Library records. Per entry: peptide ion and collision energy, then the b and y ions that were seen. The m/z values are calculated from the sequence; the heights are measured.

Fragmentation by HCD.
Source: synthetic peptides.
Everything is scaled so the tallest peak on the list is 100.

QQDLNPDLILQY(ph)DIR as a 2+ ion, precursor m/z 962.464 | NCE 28
175.119 Th / 4 "y1"; 257.124 Th / 10 "b2"; 288.203 Th / 14 "y2"; 372.151 Th / 4 "b3"; 599.278 Th / 6 "b5";
646.260 Th / 6 "y4"; 774.318 Th / 10 "y5"; 887.402 Th / 38 "y6"; 924.442 Th / 4 "b8"; 1000.486 Th / 16 "y7";
1113.570 Th / 13 "y8"; 1228.597 Th / 5 "y9"; 1325.650 Th / 100 "y10"; 1439.693 Th / 19 "y11"; 1667.804 Th / 6 "y13"

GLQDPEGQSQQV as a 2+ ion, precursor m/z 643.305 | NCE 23
118.086 Th / 13 "y1"; 171.113 Th / 17 "b2"; 246.145 Th / 57 "y2"; 299.171 Th / 37 "b3"; 414.198 Th / 87 "b4";
461.235 Th / 30 "y4"; 511.251 Th / 13 "b5"; 640.294 Th / 37 "b6"; 646.315 Th / 20 "y6"; 697.315 Th / 13 "b7";
825.374 Th / 53 "b8"; 872.411 Th / 100 "y8"; 912.406 Th / 13 "b9"; 987.438 Th / 27 "y9"; 1040.464 Th / 37 "b10"

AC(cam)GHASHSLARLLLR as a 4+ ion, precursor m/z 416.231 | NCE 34
175.119 Th / 33 "y1"; 232.075 Th / 5 "b2"; 270.110 Th / 2 "b8^3+"; 288.203 Th / 6 "y2"; 360.233 Th / 7 "y9^3+";
371.258 Th / 4 "y6^2+"; 389.244 Th / 4 "y10^3+"; 401.287 Th / 4 "y3"; 412.923 Th / 4 "y11^3+"; 426.155 Th / 3 "b4";
427.800 Th / 11 "y7^2+"; 458.609 Th / 34 "y12^3+"; 471.316 Th / 38 "y8^2+"; 477.616 Th / 12 "y13^3+"; 514.371 Th / 9 "y4";
530.960 Th / 13 "y14^3+"; 539.846 Th / 21 "y9^2+"; 583.362 Th / 51 "y10^2+"; 618.880 Th / 100 "y11^2+"; 687.410 Th / 8 "y12^2+";
715.921 Th / 5 "y13^2+"